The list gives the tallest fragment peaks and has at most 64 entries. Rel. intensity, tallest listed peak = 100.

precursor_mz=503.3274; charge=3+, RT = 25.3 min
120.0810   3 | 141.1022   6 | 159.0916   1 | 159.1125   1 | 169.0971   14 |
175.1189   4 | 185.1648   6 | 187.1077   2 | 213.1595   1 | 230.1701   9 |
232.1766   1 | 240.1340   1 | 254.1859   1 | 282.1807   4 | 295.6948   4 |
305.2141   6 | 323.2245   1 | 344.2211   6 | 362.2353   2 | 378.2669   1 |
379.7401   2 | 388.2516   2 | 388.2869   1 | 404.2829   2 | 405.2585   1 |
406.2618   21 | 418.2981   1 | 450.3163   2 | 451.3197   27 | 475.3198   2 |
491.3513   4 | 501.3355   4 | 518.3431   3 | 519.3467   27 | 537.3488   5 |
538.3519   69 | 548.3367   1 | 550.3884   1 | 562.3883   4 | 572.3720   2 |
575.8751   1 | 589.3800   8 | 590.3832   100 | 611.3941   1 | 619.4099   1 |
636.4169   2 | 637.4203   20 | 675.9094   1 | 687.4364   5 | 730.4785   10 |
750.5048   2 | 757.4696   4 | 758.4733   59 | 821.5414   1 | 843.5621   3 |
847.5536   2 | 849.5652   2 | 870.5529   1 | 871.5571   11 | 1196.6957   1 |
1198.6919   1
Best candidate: [TMTpro]-TIAPALVSK[TMTpro]
Match confidence: firm, 99%
Mods: a TMTpro tag on the N-terminus and a TMTpro tag on K9 | Formula: C57[13C]14H124N12[15N]4O18 | Precursor mass error: -1.8 ppm | Intensity explained: 84% | Bond coverage: 8 of 8 | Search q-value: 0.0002 | Neutral mass: 1506.960 Da | Order taken from the database: none
Peak identities:
  590.3832 b3
  538.3519 y2
  758.4733 b5
  519.3467 b2
  451.3197 y1
  406.2618 b1
  637.4203 y3
  169.0971 int(AP)
  871.5571 b6
  730.4785 a5
  305.2141 intact tag
  141.1022 int(AP-CO)
  185.1648 int(LV-CO)
  687.4364 b4
  491.3513 a2
  562.3883 a3
  282.1807 int(IAP)
  501.3355 b2-H2O
  843.5621 a6
  750.5048 y4
  572.3720 b3-H2O
  187.1077 int(VS)
  821.5414 y5
  378.2669 a1
  159.1125 int(VS-CO)
  213.1595 int(LV)
  619.4099 y3-H2O
  240.1340 int(APA)

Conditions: Source organism: Mus musculus. Conditions of this sample: strain: C57BL/6J; material: embryonic heart ventricle; time: embryonic day 15.5; multiplexed genotypes: wild type and homozygous Actn2 p.Met228Thr (6 each). enzyme=trypsin. The instrument used was Q Exactive HF.